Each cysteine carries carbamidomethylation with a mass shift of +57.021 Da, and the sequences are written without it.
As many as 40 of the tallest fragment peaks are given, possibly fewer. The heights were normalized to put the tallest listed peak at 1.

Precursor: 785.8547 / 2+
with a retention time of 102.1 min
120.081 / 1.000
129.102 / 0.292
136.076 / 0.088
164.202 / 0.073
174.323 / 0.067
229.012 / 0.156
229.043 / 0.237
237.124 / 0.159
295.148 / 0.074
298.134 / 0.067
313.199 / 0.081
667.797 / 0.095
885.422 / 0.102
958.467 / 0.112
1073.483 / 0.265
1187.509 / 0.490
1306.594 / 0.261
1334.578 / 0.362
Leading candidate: (ac)-AETEERSLDNFFA [0.90]
Precursor error: +0.1 ppm | Protein: Protein CDV3 homolog (CDV3, Q9UKY7) | Position in protein: 2-14 | Taxon: Homo sapiens | Precursor neutral mass: 1569.695 Da
Assigned peaks:
| m/z | ion |
|---|---|
| 120.081 | Imm-F |
| 1187.509 | b10 |
| 1334.578 | b11 |
| 1073.483 | b9 |
| 1306.594 | a11 |
| 237.124 | y2 |
| 958.467 | b8 |
| 667.797 | b11^2 |
| 295.148 | internal-FF |

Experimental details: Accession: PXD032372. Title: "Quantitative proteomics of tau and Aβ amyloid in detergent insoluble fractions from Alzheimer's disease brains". The sample under study is from Homo sapiens. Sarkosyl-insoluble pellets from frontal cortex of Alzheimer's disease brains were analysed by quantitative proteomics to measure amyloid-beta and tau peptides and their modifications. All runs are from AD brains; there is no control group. Recorded for this sample: material: frontal cortex; clinical group: Alzheimer's disease. Proteolysis: Lys-N. The instrument was Orbitrap Eclipse, and the fragmentation method was HCD.